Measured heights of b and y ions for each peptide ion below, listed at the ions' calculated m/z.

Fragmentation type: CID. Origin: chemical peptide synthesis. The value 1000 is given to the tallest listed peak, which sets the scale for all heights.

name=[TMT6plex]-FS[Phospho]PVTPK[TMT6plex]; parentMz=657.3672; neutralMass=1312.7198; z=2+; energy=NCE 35
peak_mz   abundance label
376.276   40        y1
377.239   50        b1
473.328   340       y2
544.237   190       b2
574.376   90        y3
740.358   50        b4
770.497   1000      y5
$$$$

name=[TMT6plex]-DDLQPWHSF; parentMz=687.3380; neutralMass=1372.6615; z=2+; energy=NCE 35
peak_mz   abundance label
253.118   10        y2
345.197   40        b1
390.177   190       y3
457.730   10        y7++
460.224   270       b2
515.243   10        y8++
561.282   920       b7++
573.308   150       b3
576.257   30        y4
604.799   870       b8++
673.309   490       y5
701.367   1000      b4
798.419   50        b5
914.452   120       y7
984.499   760       b6
1029.479  30        y8
1121.558  20        b7
$$$$

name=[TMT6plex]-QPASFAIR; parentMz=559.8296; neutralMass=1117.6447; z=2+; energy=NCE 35
peak_mz   abundance label
175.119   90        y1
288.203   10        y2
358.229   550       b1
359.240   110       y3
381.219   20        y7++
455.282   10        b2
506.309   20        y4
526.319   40        b3
593.341   20        y5
613.351   60        b4
664.378   20        y6
760.419   110       b5
761.430   1000      y7
831.456   260       b6
944.540   160       b7
$$$$

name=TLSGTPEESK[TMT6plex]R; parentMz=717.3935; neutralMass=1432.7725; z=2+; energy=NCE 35
peak_mz   abundance label
359.193   19        b4
460.240   57        b5
487.777   358       y6++
532.377   38        y2
538.301   57        y7++
566.812   189       y8++
610.328   1000      y9++
619.409   283       y3
630.338   38        b10++
666.870   151       y10++
686.336   566       b7
748.451   151       y4
877.494   57        y5
974.547   660       y6
1075.594  38        y7
1132.616  76        y8
1219.648  151       y9
1259.668  132       b10
$$$$

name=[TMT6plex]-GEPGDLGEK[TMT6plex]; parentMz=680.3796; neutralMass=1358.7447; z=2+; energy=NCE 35
peak_mz   abundance label
287.192   150       b1
376.276   390       y1
416.234   800       b2
472.766   40        y7++
505.318   100       y2
513.287   30        b3
562.340   220       y3
570.308   50        b4
675.424   150       y4
685.335   580       b5
790.451   70        y5
798.419   80        b6
847.472   40        y6
855.441   50        b7
944.525   1000      y7
984.484   160       b8
1073.568  20        y8
$$$$

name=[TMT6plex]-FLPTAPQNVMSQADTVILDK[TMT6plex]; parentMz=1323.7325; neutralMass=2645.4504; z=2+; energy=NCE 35
peak_mz   abundance label
376.276   270       y1
377.239   270       b1
490.323   590       b2
491.303   180       y2
587.375   30        b3
604.387   270       y3
659.874   100       y10++
688.423   470       b4
717.471   630       y4
759.460   700       b5
816.539   80        y5
856.513   50        b6
917.587   1000      y6
944.506   150       y15++
1032.614  260       y7
1079.075  140       y18++
1098.615  180       b8
1103.651  300       y8
1135.617  180       y19++
1197.683  360       b9
1231.710  190       y9
1328.723  60        b10
1415.755  220       b11
1449.782  370       y11
1543.814  120       b12
1548.850  210       y12
1614.851  80        b13
1662.893  20        y13
1729.878  410       b14
1830.926  70        b15
1888.005  810       y15
1929.994  160       b16
1959.042  180       y16
$$$$

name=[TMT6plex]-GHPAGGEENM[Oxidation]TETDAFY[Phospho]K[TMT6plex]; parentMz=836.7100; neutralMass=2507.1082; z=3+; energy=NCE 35
peak_mz   abundance label
287.192   50        b1
353.695   10        b6++
376.276   220       y1
383.691   20        y3++
418.217   60        b7++
419.209   30        y4++
424.251   300       b2
476.723   30        y5++
482.738   70        b8++
521.303   50        b3
527.246   30        y6++
539.759   180       b9++
591.768   60        y7++
592.340   190       b4
613.277   300       b10++
619.305   500       y2
642.292   60        y8++
649.362   90        b5
663.801   110       b11++
706.383   160       b6
715.809   60        y9++
728.322   540       b12++
766.374   650       y3
772.831   1000      y10++
778.846   280       b13++
871.878   390       b15++
930.384   40        y13++
945.412   350       b16++
952.438   320       y5
958.895   100       y14++
964.469   160       b8
994.413   40        y15++
1042.940  350       y16++
1053.486  390       y6
1066.927  130       b17++
1078.511  130       b9
1111.469  10        y17++
1182.528  80        y7
1225.547  60        b10
1283.576  80        y8
1326.595  20        b11
1455.637  20        b12
1544.654  20        y10
$$$$

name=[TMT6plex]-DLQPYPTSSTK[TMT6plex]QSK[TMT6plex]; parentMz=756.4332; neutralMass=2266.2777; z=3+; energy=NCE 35
peak_mz   abundance label
345.197   180       b1
376.276   40        y1
458.281   140       b2
463.308   50        y2
474.816   30        y4++
525.340   30        y5++
568.856   40        y6++
586.340   470       b3
591.366   70        y3
612.372   60        y7++
662.895   20        y8++
683.393   30        b4
711.422   520       y9++
792.953   70        y10++
838.967   80        b11++
841.480   1000      y11++
846.456   150       b5
902.996   60        b12++
905.509   50        y12++
946.512   40        b13++
948.624   30        y4
962.051   150       y13++
1044.556  20        b7
1049.672  30        y5
1131.588  10        b8
1136.704  30        y6
1223.736  20        y7
1324.784  20        y8
1421.836  80        y9
1681.953  20        y11
$$$$

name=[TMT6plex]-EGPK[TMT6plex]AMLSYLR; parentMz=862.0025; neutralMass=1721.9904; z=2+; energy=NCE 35
peak_mz   abundance label
288.203   20        y2
359.213   190       b1
416.234   40        b2
451.266   30        y3
471.295   40        b5++
513.287   30        b3
536.815   180       b6++
538.298   100       y4
593.357   90        b7++
605.863   30        y8++
636.873   190       b8++
651.382   90        y5
654.389   170       y9++
682.900   1000      y10++
718.405   300       b9++
774.947   210       b10++
782.423   120       y6
870.545   60        b4
941.582   80        b5
1072.623  110       b6
1185.707  80        b7
1210.718  30        y8
1272.739  50        b8
1307.771  80        y9
1364.792  270       y10
1435.802  60        b9
1548.886  250       b10
$$$$

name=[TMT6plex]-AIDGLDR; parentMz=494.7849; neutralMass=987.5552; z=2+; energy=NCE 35
peak_mz   abundance label
175.119   250       y1
230.629   80        y4++
301.207   90        b1
414.291   80        b2
460.251   980       y4
529.318   1000      b3
575.278   40        y5
586.340   90        b4
688.362   60        y6
699.424   140       b5
814.451   500       b6
$$$$

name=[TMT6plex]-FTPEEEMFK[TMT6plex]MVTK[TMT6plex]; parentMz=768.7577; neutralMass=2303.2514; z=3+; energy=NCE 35
peak_mz   abundance label
376.276   130       y1
377.239   180       b1
477.323   240       y2
478.286   220       b2
532.849   50        y5++
575.339   20        b3
576.392   170       y3
606.383   150       y6++
671.903   190       y7++
704.382   200       b4
707.432   230       y4
736.424   300       y8++
799.420   310       b9++
800.946   160       y9++
833.424   90        b5
864.941   300       b10++
914.475   1000      b11++
962.467   120       b6
964.517   440       y12++
1064.690  130       y5
1093.507  50        b7
1211.759  30        y6
1240.576  40        b8
1342.799  10        y7
$$$$

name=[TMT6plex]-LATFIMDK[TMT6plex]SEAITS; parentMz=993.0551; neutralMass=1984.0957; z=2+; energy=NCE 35
peak_mz   abundance label
343.254   60        b1
414.291   60        b2
515.339   70        b3
662.407   100       b4
689.912   110       b8++
733.428   70        b9++
775.492   230       b5
797.949   450       b10++
833.468   780       b11++
890.010   1000      b12++
906.532   60        b6
940.534   480       b13++
964.551   390       y7
1021.559  250       b7
1079.578  70        y8
1210.619  90        y9
1323.703  50        y10
1378.817  10        b8
1470.771  30        y11
1571.819  30        y12
1642.856  30        y13
$$$$